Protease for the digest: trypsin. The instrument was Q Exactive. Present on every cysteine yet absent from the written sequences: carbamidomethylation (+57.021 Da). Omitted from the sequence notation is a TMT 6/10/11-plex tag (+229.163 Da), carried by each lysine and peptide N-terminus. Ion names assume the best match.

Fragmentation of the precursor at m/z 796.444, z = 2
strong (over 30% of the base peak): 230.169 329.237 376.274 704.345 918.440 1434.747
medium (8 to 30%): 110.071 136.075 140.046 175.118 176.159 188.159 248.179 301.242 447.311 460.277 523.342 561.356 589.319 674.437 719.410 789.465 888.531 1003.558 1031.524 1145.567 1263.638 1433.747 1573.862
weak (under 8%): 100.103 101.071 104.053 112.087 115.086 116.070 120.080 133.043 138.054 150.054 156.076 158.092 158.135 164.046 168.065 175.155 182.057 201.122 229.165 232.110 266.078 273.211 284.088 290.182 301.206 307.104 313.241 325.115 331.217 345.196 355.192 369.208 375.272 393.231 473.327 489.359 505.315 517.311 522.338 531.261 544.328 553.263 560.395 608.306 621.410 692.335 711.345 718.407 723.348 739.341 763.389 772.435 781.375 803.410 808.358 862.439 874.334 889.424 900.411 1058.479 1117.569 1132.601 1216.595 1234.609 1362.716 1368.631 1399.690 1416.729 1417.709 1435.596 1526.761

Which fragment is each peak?
376.274 [y1], 447.311 [y2], 561.356 [y3], 674.437 [y4], 789.465 [y5], 888.531 [y6], 1003.558 [y7], 1132.601 [y8], 1263.638 [y9], 329.237 [b1], 460.277 [b2], 589.319 [b3], 704.345 [b4], 803.410 [b5], 918.440 [b6], 1031.524 [b7], 1145.567 [b8], 1216.595 [b9], 544.328 [y3-NH3], 772.435 [y5-NH3], 301.242 [a1], 1117.569 [a8], 104.053 [imm M], 230.169 [cleaved tag]

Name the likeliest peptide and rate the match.
VMEDVDLNAK
Confidence: confident, 99%
Not ruled out: -

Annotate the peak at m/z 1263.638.
That peak, m/z 1263.638, is y9: the last 9 residues (MEDVDLNAK), charge 1+.

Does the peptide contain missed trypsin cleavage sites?
It has none.

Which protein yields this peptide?
EF-hand domain-containing protein (NEMVEDRAFT_v1g186732, A7S7U9), residues 177 to 186.

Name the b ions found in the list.
b1, b2, b3, b4, b5, b6, b7, b8 and b9.